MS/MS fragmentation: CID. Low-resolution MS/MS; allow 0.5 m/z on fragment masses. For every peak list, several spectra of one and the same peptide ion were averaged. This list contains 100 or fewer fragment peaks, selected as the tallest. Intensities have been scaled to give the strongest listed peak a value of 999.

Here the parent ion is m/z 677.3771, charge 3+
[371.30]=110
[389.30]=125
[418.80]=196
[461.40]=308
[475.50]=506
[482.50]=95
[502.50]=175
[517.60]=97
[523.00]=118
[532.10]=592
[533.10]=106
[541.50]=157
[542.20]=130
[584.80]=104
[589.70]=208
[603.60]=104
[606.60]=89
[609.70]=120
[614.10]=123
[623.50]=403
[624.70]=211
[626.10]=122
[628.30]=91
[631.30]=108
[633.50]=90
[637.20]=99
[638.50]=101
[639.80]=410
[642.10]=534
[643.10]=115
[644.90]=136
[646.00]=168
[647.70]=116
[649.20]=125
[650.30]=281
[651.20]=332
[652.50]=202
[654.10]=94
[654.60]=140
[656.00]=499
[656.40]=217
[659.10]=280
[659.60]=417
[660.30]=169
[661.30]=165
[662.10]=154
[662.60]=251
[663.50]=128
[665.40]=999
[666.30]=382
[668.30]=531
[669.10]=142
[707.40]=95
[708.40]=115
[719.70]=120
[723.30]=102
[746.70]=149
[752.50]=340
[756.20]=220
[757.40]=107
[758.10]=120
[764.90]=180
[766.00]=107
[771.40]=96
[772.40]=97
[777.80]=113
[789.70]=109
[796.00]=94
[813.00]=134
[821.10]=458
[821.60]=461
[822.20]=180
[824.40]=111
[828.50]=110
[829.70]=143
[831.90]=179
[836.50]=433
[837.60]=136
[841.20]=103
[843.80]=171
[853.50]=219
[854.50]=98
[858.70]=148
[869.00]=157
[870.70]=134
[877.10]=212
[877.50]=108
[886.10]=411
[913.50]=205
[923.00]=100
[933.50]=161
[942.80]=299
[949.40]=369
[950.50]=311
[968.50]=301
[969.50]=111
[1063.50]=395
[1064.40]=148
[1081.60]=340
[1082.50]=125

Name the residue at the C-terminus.
K, that is, lysine.

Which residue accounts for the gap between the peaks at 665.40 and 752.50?
gap=87.10; residue=serine (S); residue mass=87.03

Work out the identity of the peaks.
389.30 [y3]; 665.40 [y5]; 752.50 [y6]; 853.50 [y7]; 968.50 [y8]; 1081.60 [y9]; 541.50 [y9^2]; 654.60 [y11^2]; 858.70 [y15^2]; 836.50 [b8]; 475.50 [b9^2]; 532.10 [b10^2]; 639.80 [b12^2]; 764.90 [b14^2]; 821.60 [b15^2]; 886.10 [b16^2]; 942.80 [b17^2]; 723.30 [b7 or y12^2]; 666.30 [y5+i]; 837.60 [b8+i]; 854.50 [y7+i]; 969.50 [y8+i]; 1082.50 [y9+i]

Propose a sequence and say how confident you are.
1) VSQALSHIILDTSYLEIK, 99%

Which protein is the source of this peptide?
Leucine aminopeptidase 2 (lap2, O94544), residues 47 to 64.